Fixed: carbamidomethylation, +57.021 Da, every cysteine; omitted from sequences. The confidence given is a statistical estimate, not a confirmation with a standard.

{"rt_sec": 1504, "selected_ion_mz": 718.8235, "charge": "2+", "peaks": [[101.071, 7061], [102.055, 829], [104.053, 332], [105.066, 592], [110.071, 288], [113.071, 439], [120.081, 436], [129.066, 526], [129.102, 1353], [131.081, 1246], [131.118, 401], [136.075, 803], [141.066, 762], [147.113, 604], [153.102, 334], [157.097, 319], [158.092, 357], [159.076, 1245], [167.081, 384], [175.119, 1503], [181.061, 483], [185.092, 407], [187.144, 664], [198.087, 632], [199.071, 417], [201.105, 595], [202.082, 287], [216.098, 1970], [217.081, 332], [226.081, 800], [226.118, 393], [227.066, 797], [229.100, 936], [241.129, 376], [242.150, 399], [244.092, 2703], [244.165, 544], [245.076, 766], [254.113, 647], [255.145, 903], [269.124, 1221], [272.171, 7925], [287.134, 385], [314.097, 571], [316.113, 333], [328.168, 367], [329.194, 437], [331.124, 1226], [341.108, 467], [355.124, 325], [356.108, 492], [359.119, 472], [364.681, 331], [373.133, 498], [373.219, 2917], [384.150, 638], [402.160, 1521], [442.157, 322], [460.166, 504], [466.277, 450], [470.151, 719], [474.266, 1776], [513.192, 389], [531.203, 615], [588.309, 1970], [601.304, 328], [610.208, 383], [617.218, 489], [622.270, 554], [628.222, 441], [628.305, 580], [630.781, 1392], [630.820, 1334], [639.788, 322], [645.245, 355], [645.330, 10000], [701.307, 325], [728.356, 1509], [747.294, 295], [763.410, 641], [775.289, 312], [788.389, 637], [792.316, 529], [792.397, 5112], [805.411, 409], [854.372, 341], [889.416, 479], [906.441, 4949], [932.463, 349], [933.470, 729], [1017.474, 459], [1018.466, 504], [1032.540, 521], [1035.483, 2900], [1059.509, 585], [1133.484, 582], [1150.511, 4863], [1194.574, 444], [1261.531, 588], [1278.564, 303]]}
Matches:
1. ASQDENFGNTTPR	0.99
Modifications: none | Molecular formula: C58H89N19O24 | Theoretical neutral mass: 1435.6328 Da | Mass error: -0.2 ppm | Bonds covered: 11 of 12 | From protein: Nuclear pore complex protein Nup107 (NUP107, P57740)
Ions assigned: [(645.330, "y6"), (272.171, "y2"), (101.071, "imm. Q"), (792.397, "y7"), (906.441, "y8"), (1150.511, "y10"), (373.219, "y3"), (1035.483, "y9"), (244.092, "QD internal"), (216.098, "SQ internal"), (588.309, "y5"), (474.266, "y4"), (402.160, "b4"), (175.119, "y1"), (630.781, "y11-H2O++"), (131.081, "a2"), (159.076, "b2"), (331.124, "SQD internal"), (269.124, "b3-H2O"), (255.145, "y2-NH3"), (102.055, "imm. E"), (227.066, "DE-H2O internal"), (245.076, "DE internal"), (141.066, "b2-H2O"), (384.150, "b4-H2O"), (198.087, "SQ-H2O internal"), (531.203, "b5"), (1261.531, "y11-NH3"), (1133.484, "y10-NH3"), (628.305, "y6-NH3"), (792.316, "b7"), (460.166, "SQDE internal"), (373.133, "QDE internal"), (889.416, "y8-NH3"), (359.119, "DEN internal"), (341.108, "DEN-H2O internal"), (1017.474, "y9-H2O"), (628.222, "b6-NH3"), (120.081, "imm. F"), (513.192, "b5-H2O"), (287.134, "b3"), (158.092, "y1-NH3"), (645.245, "b6"), (217.081, "DE-CO internal"), (355.124, "QDE-H2O internal"), (639.788, "y11++"), (775.289, "b7-NH3"), (1278.564, "y11")]

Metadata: The sample was sourced from Homo sapiens. Experimental condition: method: strong cation exchange fractionation; extract: strong cation exchange peptide fraction; fraction: SCX fraction 3. Fragmentation was done with HCD.